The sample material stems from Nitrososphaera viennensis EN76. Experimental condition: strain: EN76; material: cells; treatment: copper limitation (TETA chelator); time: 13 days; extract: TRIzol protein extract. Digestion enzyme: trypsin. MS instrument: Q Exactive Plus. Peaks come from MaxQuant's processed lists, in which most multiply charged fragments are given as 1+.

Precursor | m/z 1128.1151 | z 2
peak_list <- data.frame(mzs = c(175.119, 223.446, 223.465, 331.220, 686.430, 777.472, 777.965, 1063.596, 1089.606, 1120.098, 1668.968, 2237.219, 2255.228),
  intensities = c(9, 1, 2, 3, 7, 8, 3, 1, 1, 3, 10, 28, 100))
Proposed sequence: EGATLDDILGLKVEDLLERR (very likely, 90%)
Chemical formula: C97H167N27O34
Monoisotopic mass: 2254.2169 Da
Cleavages seen: 6 of 19
Protein match: Small ribosomal subunit protein uS4 (rps4p, A0A060HHK3)
Residues: 85-104
Measured neutral mass: 2254.216 Da
Peak assignments:
175.119: y1+
331.220: y2+
686.430: y5+
777.472: y13++
1668.968: y14+
1063.596: y19++
2255.228: p+